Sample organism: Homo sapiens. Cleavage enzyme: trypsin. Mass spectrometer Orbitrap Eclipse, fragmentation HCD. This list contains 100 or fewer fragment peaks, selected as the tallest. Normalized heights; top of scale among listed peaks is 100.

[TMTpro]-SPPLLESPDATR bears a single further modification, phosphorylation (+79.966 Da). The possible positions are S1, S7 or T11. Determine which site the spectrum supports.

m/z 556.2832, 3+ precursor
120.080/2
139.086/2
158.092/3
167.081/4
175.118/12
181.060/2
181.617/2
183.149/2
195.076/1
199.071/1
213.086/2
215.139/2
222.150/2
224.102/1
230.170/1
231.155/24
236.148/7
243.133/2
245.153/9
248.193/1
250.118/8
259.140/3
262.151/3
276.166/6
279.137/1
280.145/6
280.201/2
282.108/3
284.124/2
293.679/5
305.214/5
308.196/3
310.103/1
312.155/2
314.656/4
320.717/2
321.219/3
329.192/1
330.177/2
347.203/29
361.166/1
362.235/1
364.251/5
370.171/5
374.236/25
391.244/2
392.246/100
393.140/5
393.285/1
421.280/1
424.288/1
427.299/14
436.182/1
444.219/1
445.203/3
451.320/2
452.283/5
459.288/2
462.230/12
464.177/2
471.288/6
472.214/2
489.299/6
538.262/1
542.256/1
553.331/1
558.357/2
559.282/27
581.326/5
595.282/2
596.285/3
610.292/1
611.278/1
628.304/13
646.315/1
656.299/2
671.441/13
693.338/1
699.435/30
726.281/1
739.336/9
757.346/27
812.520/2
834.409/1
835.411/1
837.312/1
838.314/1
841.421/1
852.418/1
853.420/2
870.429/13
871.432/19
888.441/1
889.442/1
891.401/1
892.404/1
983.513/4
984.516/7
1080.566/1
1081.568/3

A modification at S7 accounts for y3 at 347.203, y4 at 462.230 and y5 at 559.282, whereas one at T11 does not. Checked against b1 at 392.246, b2 at 489.299 and b4 at 699.435: S7 fits, no fit for S1. The modification is on S7: [TMTpro]-SPPLLES[Phospho]PDATR.

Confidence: 99%
Matched peaks: 158.092 is y1-NH3, 175.118 is y1, 213.086 is int PD, 215.139 is int LE-CO, 243.133 is int LE, 259.140 is y2-NH3, 276.166 is y2, 280.145 is y5 2+, 284.124 is int PDA, 305.214 is cleaved tag, 308.196 is int PPL, 314.656 is y6-H3PO4 2+, 329.192 is y3-H2O, 330.177 is y3-NH3, 347.203 is y3, 361.166 is y9 3+, 364.251 is a1, 392.246 is b1, 421.280 is int PPLL, 444.219 is y4-H2O, 445.203 is y4-NH3, 462.230 is y4, 471.288 is b2-H2O, 489.299 is b2, 542.256 is y5-NH3, 558.357 is a3, 559.282 is y5, 628.304 is y6-H3PO4, 671.441 is a4, 699.435 is b4, 726.281 is y6, 757.346 is y7-H3PO4, 812.520 is b5, 837.312 is y7-H2O, 870.429 is y8-H3PO4, 983.513 is y9-H3PO4, 1080.566 is y10-H3PO4